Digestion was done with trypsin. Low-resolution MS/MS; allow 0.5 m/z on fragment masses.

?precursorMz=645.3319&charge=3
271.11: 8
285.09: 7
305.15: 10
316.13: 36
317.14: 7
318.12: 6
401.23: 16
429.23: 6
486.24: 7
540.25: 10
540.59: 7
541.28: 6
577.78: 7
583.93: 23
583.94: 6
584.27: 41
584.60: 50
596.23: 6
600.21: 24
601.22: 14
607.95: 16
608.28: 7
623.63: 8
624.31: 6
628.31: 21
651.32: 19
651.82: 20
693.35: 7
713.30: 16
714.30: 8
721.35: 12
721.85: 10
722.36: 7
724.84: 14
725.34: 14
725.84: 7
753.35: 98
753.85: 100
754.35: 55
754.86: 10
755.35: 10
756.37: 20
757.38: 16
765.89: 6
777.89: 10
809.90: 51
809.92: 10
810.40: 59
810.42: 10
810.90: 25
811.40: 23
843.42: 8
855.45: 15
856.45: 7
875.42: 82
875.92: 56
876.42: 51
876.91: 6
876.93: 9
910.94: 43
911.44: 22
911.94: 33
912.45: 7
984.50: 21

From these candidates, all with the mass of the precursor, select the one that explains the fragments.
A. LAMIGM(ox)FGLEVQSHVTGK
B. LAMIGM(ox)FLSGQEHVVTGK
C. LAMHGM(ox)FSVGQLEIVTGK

A - LAMIGM(ox)FGLEVQSHVTGK. A count of matched b and y ions gives 18 for A, 12 for B and 7 for C.

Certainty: very strong, 99%
Marked peaks: 753.85 -> y14++ | 875.42 -> y16++ | 810.40 -> y15++ | 910.94 -> y17++ | 584.27 -> y16+++ | 316.13 -> b3 | 628.31 -> y6 | 984.50 -> y9 | 651.82 -> y12++ | 756.37 -> y7 | 401.23 -> a4 | 607.95 -> y17+++ | 855.45 -> y8 | 725.34 -> y13++ | 305.15 -> y3 | 271.11 -> y5++ | 856.45 -> y8 iso1 | 577.78 -> y11++ | 486.24 -> b5 | 429.23 -> b4 | 765.89 -> b14++